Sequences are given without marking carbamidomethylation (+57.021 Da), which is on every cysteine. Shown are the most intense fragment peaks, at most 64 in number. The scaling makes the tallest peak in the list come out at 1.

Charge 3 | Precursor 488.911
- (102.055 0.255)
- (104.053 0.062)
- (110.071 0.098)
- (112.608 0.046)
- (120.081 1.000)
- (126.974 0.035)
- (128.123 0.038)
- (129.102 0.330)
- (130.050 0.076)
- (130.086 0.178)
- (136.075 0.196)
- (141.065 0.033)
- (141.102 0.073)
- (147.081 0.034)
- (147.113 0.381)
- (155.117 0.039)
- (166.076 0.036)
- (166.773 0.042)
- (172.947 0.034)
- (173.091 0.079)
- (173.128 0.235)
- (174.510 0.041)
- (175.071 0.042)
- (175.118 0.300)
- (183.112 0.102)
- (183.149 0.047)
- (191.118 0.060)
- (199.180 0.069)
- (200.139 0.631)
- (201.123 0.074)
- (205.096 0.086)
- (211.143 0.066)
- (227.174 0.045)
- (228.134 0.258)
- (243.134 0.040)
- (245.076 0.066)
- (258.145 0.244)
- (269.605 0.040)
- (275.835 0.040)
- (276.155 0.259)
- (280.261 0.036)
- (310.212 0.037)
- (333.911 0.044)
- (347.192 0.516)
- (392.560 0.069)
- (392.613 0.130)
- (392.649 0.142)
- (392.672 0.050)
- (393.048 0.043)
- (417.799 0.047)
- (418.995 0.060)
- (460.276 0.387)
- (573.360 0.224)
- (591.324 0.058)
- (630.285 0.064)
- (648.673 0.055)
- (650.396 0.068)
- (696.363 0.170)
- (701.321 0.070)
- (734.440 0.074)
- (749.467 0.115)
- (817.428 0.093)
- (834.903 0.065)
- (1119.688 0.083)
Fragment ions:
m/z 102.055: Imm-E
m/z 120.081: Imm-F
m/z 129.102: y1-H2O
m/z 130.086: y1-NH3
m/z 147.113: y1
m/z 199.180: int LI-CO
m/z 200.139: a2
m/z 205.096: int FG
m/z 227.174: int LI
m/z 228.134: b2
m/z 243.134: int EL
m/z 245.076: int DE
m/z 258.145: y2-H2O
m/z 276.155: y2
m/z 347.192: y3
m/z 460.276: y4
m/z 573.360: y5
m/z 630.285: b6-H2O
m/z 817.428: y7
Peptide candidates:
* NIFGESDELIAEK, very high, 99%
Modified residues: none; Formula: C64H101N15O24; Matched intensity: 60%; Precursor neutral mass: 1463.711 Da; Residues whose order the peaks leave open: N1-I2, F3-S6, D7-E8

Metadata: Species sampled: Schistosoma mansoni. The protease here was trypsin. Instrument of acquisition: Q Exactive HF.